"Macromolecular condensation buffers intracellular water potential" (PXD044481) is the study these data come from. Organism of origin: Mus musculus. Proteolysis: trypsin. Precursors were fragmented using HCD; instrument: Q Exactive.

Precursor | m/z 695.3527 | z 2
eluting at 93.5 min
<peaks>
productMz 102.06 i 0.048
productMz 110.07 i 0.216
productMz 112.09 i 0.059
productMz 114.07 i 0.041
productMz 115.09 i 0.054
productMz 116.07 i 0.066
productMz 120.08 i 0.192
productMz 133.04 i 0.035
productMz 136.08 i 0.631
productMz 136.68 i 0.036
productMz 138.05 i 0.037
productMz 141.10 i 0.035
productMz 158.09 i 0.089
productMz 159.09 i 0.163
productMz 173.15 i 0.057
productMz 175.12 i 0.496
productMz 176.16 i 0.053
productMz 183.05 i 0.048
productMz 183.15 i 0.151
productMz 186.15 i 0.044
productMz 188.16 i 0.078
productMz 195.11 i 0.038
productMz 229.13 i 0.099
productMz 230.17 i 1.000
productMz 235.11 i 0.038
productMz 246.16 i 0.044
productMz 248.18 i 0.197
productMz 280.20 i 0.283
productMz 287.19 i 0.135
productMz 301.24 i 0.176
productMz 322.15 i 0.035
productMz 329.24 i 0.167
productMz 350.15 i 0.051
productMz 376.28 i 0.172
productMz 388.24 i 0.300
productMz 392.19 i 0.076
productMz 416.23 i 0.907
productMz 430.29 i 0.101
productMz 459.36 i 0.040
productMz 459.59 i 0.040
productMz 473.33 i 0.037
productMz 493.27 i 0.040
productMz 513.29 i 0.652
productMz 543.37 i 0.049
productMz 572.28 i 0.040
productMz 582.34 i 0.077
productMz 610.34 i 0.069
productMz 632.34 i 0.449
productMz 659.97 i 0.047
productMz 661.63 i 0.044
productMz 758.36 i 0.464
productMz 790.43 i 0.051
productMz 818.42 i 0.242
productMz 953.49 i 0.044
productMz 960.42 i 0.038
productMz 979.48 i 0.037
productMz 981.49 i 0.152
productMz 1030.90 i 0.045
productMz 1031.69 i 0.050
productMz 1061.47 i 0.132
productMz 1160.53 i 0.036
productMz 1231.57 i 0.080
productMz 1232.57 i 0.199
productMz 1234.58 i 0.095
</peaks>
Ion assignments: 175.12 [y1]; 246.16 [y2]; 572.28 [y4]; 758.36 [y5]; 960.42 [y7]; 1061.47 [y8]; 329.24 [b1]; 430.29 [b2]; 632.34 [b4]; 818.42 [b5]; 981.49 [b6]; 158.09 [y1-NH3]; 229.13 [y2-NH3]; 392.19 [y3-NH3]; 301.24 [a1]; 790.43 [a5]; 953.49 [a6]; 112.09 [R-NH3 immonium]; 136.08 [Y immonium]; 159.09 [W immonium]; 230.17 [intact tag]
Peptide: [TMT6plex]-VTSDWYYAR [0.99]
Modifications: a TMT 6/10/11-plex tag on the N-terminus | Molecular formula: C62[13C]4H93N14[15N]O18 | Precursor error: -1.4 ppm | Explained intensity: 49% | Observed mass: 1388.691 Da